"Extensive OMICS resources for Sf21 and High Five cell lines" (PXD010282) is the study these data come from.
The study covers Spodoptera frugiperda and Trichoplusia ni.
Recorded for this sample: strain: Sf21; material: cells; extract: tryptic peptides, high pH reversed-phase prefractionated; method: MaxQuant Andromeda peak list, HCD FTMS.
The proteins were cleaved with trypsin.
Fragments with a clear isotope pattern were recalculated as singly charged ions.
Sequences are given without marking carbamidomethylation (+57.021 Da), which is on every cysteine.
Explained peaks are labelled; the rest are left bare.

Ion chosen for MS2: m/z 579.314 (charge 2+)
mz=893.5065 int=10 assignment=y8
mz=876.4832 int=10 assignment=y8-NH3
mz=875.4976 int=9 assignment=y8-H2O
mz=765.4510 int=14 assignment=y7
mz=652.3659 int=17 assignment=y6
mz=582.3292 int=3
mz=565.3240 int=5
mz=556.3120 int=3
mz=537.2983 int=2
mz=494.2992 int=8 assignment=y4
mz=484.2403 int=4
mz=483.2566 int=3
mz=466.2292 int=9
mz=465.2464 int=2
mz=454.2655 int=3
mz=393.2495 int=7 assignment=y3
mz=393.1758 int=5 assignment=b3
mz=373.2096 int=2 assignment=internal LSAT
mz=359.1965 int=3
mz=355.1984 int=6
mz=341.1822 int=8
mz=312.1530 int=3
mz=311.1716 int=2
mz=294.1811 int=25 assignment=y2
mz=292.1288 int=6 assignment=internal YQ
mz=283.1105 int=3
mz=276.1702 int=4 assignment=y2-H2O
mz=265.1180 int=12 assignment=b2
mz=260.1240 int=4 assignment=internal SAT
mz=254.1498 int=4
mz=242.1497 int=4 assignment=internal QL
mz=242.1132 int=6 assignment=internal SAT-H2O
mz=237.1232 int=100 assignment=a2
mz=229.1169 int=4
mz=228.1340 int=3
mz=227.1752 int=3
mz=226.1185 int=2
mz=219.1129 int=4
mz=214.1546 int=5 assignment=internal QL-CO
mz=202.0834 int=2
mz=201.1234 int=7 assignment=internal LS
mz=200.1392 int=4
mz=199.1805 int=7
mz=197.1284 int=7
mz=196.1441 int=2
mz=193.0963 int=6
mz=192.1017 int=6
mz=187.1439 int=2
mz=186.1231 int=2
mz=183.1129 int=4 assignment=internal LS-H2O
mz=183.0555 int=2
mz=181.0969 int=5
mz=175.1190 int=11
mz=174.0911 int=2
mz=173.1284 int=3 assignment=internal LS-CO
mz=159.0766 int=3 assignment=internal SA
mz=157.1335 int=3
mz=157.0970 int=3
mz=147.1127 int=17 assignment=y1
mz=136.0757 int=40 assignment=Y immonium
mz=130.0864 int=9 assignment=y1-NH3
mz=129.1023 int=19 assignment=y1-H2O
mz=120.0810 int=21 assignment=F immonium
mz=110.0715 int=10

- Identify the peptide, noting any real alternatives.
  TYQLSATVFK [99%]

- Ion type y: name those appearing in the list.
  y1, y2, y3, y4, y6, y7 and y8.

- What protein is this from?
  SFRICE_002000 (SFRICE_002000, A0A2H1W2A2, Spodoptera frugiperda), residues 94 to 103; the same sequence is also encoded elsewhere (other genes: 1).

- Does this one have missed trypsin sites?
  No.

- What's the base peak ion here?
  Peak m/z 237.1232 -> a2: the first 2 residues (TY), charge 1+, minus CO.